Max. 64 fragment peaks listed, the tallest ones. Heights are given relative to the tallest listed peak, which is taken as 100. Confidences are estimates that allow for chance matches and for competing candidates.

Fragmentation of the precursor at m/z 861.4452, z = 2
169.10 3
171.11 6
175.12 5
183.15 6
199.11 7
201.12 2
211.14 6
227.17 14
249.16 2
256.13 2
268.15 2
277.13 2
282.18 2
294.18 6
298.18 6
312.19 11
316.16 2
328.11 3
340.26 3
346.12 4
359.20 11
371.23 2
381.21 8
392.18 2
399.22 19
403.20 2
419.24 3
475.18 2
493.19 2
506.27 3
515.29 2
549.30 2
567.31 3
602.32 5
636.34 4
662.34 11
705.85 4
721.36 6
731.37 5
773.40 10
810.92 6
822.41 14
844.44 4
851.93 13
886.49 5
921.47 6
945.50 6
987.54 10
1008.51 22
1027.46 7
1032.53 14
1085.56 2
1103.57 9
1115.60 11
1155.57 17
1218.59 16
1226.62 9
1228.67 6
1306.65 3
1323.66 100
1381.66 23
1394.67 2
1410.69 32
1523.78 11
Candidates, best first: {"TPLSPAFSVTSQSPFR": "confident"}
Mods: none
Elemental formula: C78H120N20O24
Calculated mass: 1720.8784 Da
Explained intensity: 63%
Bond coverage: 13 of 15
Observed mass: 1720.876 Da
Stretches of unproven order: S11-Q12, P14-F15
Fragment ions:
169.10 3 internal-PA
171.11 6 a2
175.12 5 y1
183.15 6 internal-PL-28
199.11 7 b2
201.12 2 internal-LS
211.14 6 internal-PL
227.17 14 ?
249.16 2 ?
256.13 2 internal-SPA
268.15 2 ?
277.13 2 ?
282.18 2 ?
294.18 6 b3-18
298.18 6 internal-PLS
312.19 11 b3
316.16 2 internal-PAF
328.11 3 ?
340.26 3 ?
346.12 4 ?
359.20 11 ?
371.23 2 a4
381.21 8 b4-18
392.18 2 ?
399.22 19 b4
403.20 2 internal-SPAF
419.24 3 y3
475.18 2 ?
493.19 2 ?
506.27 3 y4
515.29 2 ?
549.30 2 b6-18
567.31 3 b6
602.32 5 ?
636.34 4 ?
662.34 11 y12^2
705.85 4 y13^2
721.36 6 y6
731.37 5 ?
773.40 10 ?
810.92 6 y15^2
822.41 14 y7
844.44 4 ?
851.93 13 ?
886.49 5 ?
921.47 6 y8
945.50 6 ?
987.54 10 ?
1008.51 22 y9
1027.46 7 ?
1032.53 14 ?
1085.56 2 ?
1103.57 9 ?
1115.60 11 ?
1155.57 17 y10
1218.59 16 ?
1226.62 9 y11
1228.67 6 ?
1306.65 3 y12-17
1323.66 100 y12
1381.66 23 ?
1394.67 2 ?
1410.69 32 y13
1523.78 11 y14

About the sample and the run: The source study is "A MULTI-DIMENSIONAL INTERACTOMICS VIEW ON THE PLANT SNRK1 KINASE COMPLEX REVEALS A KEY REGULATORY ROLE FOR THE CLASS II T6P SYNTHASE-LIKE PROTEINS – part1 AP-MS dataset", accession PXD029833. This sample is of Arabidopsis thaliana origin. Peptides were produced with trypsin as the protease.